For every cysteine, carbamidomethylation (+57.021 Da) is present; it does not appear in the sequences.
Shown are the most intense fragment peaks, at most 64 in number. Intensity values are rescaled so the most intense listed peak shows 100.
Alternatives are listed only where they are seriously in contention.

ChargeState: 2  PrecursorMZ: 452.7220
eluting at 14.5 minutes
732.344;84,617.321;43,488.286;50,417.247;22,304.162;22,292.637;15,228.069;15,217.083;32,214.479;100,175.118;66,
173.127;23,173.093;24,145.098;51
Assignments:
175.118: y1+ +R
304.162: y2+ +E
417.247: y3+ +L
488.286: y4+ +A
617.321: y5+ +E
732.344: y6+ +D
173.093: b2+ +AT
145.098: a2+
217.083: TD internal
Leading candidate: ATDEALER (almost certain)
Formula: C36H61N11O16 | Calculated monoisotopic mass: 903.4298 Da | Backbone bonds with an ion: 6 of 7 | Precursor neutral mass: 903.429 Da | Order not shown by the fragments: A1-T2

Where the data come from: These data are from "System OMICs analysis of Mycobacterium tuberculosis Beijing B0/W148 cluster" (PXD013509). Sample: Mycobacterium tuberculosis. The sample: material: cells; medium: Middlebrook 7H9 with OADC; extract: whole-cell lysate, in-gel trypsin digest. Protease used: trypsin. The mass spectrometer was Q Exactive.